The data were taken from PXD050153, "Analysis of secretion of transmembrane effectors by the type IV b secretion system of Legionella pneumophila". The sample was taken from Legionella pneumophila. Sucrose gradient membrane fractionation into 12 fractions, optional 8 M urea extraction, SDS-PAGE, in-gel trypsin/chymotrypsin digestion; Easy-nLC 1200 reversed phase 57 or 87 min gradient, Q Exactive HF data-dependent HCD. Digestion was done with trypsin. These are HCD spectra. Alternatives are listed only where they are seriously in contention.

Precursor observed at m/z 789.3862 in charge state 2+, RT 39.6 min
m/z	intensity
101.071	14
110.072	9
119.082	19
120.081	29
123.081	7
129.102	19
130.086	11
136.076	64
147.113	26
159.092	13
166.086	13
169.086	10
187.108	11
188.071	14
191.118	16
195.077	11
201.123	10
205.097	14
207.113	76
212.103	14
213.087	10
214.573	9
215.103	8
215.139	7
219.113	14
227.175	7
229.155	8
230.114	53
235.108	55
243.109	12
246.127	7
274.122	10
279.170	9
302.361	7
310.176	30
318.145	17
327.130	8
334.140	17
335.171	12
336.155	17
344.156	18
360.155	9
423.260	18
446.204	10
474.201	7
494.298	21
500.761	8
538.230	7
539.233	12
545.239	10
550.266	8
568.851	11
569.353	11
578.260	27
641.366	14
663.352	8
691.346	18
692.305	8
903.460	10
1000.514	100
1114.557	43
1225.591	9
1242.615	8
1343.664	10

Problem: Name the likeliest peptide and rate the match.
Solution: AYTQNPDFFALYK, very high, 99%

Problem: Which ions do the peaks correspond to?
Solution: y(1) 147.113; y(2) 310.176; y(3) 423.260; y(4) 494.298; y(5) 641.366; y(7) 903.460; y(8) 1000.514; y(8)²⁺ 500.761; y(9) 1114.557; y(10) 1242.615; y(11) 1343.664; b(2) 235.108; b(3) 336.155; b(5) 578.260; y(1)-H2O 129.102; y(1)-NH3 130.086; y(10)-NH3 1225.591; b(3)-H2O 318.145; b(4)-H2O 446.204; a(2) 207.113; int(FA-CO) 191.118; int(NP) 212.103; int(PD) 213.087; int(FA) 219.113; int(TQ) 230.114; int(QN) 243.109; int(NPD) 327.130; int(TQN) 344.156; int(PDF) 360.155; int(NPDF) 474.201; int(PDFFAL) 691.346; Q immonium 101.071; F immonium 120.081; Y immonium 136.076

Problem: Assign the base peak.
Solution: Assignment for m/z 1000.514: y(8), i.e. the last 8 residues (PDFFALYK), charge 1+.

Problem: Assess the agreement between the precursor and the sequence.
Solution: A theoretical m/z of 789.3854 puts the error at +1.0 ppm.